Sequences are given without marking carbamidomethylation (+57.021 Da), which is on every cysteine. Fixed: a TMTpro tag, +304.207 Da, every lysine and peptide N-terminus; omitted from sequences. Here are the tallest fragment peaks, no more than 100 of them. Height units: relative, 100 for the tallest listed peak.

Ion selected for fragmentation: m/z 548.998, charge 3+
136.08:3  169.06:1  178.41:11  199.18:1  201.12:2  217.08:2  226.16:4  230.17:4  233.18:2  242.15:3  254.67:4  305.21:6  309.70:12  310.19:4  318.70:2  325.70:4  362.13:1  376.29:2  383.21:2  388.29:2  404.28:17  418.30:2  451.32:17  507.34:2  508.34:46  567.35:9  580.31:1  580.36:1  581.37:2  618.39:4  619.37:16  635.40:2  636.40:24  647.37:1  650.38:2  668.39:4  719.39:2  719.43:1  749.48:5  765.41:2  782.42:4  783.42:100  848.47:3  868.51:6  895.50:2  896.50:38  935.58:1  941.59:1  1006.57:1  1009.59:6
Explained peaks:
y1 +K 451.32
y1++ 226.16
y2 +G 508.34
y2++ 254.67
y3 +Q 636.40
y3++ 318.70
y4 +I 749.48
b1 +V 404.28
b2 +Y 567.35
b3 +T 668.39
b4 +D 783.42
b5 +I 896.50
b6 +I 1009.59
y3-H2O 618.39
y3-NH3 619.37
y3-NH3++ 310.19
b3-H2O 650.38
b4-H2O 765.41
a1 376.29
a5 868.51
int TD 217.08
int IQ 242.15
Y immonium 136.08
whole tag 305.21
Match: VYTDIIQGK (prob. 99%)
Modified residues: only the fixed ones
Monoisotopic mass: 1643.9744 Da
Intensity explained: 83%
Bonds covered: 8 of 8
Cleavage: one end was not made by the enzyme
Order not fixed by the main ion series: none

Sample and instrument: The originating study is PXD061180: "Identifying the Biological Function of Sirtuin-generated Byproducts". Material from Homo sapiens was analysed. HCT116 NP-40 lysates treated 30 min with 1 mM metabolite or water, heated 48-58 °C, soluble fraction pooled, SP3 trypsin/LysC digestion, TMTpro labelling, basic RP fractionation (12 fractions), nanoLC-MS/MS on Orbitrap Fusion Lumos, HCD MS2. Conditions of this sample: strain: HCT116; material: cell lysate; extract: soluble fraction after 48-58 °C heat gradient; multiplexed treatments: water control, O-acetyl-ADP-ribose, ADP-ribose, nicotinamide, NAD, AMP (1 mM each). Protease used: trypsin. Precursors were fragmented using HCD; instrument: Orbitrap Fusion Lumos.